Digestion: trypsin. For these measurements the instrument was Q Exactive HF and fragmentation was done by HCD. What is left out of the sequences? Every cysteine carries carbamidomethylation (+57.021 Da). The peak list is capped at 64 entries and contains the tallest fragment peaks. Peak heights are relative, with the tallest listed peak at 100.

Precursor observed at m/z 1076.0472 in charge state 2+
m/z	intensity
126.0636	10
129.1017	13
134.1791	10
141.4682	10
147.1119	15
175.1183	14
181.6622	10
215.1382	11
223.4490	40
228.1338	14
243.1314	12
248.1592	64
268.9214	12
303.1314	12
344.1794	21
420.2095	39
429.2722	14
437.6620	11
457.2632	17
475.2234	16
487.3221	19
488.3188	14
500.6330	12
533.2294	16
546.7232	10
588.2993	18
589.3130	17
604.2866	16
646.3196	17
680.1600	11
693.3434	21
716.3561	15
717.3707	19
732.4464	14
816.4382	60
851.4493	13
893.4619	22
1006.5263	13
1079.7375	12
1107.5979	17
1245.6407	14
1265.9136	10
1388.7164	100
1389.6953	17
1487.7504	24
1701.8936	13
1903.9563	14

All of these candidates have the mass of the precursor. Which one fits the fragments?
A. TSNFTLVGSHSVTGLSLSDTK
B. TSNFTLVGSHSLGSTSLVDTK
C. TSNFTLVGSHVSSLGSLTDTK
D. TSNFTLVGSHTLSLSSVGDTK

D, peptide TSNFTLVGSHTLSLSSVGDTK. Count the b and y ions that match: 9 for A, 9 for B, 9 for C and 13 for D.

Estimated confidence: very strong, 99%
Labelled peaks: {"129.1017": "y1-H2O", "147.1119": "y1", "215.1382": "internal-TL", "248.1592": "y2", "303.1314": "b3", "420.2095": "y4", "533.2294": "b5-H2O", "588.2993": "y6-H2O", "646.3196": "b6-H2O", "693.3434": "y7", "851.4493": "y17^2", "893.4619": "y9", "1006.5263": "y10", "1107.5979": "y11", "1388.7164": "y14", "1487.7504": "y15", "1701.8936": "y17", "1903.9563": "b19"}